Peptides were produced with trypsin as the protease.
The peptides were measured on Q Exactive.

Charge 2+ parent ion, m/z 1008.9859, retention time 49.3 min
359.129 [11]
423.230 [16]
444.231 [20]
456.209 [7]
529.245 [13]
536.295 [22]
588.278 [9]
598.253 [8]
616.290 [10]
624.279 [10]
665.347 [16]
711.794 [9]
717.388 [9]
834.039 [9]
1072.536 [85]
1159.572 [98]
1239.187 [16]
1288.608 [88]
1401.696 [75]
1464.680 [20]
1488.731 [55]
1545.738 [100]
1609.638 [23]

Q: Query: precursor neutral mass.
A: The calculation (m/z − 1.00728) × 2 returns 2015.957 Da.

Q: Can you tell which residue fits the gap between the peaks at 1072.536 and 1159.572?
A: The observed gap, 87.036, agrees with the residue mass of serine (S), 87.032.

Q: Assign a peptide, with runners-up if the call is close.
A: IGDWGSLESPFYELFEK - 0.99

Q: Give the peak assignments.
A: 423.230 y3 +FEK, 665.347 y5 +EL, 1072.536 y8 +PFY, 1159.572 y9 +S, 1288.608 y10 +E, 1401.696 y11 +L, 1488.731 y12 +S, 1545.738 y13 +G, 529.245 b5, 598.253 b6-H2O

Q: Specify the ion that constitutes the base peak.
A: The ion y13 accounts for m/z 1545.738: the last 13 residues (GSLESPFYELFEK), charge 1+.

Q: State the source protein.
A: DNA-directed RNA polymerase subunit beta (rpoB, P50546), residues 444 to 460 (not unique: other genes encoding it, 1).

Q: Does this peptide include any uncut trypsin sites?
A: None.